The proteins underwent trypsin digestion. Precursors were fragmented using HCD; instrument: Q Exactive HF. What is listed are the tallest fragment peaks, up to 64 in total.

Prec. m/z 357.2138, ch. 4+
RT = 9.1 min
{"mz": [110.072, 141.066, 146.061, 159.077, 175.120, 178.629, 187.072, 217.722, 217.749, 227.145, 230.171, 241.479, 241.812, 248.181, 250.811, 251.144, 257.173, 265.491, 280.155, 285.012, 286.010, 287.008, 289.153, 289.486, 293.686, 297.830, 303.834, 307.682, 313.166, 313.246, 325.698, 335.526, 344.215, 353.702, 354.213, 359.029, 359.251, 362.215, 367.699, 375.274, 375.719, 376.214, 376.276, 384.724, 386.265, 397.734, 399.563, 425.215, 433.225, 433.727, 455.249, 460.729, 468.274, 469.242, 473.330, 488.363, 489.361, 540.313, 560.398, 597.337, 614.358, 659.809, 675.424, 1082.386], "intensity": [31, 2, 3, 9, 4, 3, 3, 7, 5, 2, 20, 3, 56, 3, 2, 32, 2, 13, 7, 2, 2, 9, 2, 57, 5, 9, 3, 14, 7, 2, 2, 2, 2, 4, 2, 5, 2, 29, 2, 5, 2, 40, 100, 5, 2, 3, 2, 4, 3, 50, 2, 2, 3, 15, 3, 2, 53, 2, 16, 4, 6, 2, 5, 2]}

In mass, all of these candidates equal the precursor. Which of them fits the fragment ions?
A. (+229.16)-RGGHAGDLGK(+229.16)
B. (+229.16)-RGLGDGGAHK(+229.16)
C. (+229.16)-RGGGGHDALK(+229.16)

(C)

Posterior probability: 99%
What each peak is:
376.276 y1
289.486 b7^3
489.361 y2
433.727 b7^2
376.214 b6^2
251.144 b6^3
110.072 H immonium
230.171 cleaved tag
560.398 y3
469.242 b8^2
307.682 b5^2
159.077 int. DA-CO
313.166 b8^3
614.358 b5
675.424 y4
425.215 b7-NH3^2
597.337 b5-NH3
187.072 int. DA
540.313 b4-NH3
367.699 b6-NH3^2
460.729 b8-NH3^2
359.251 y1-NH3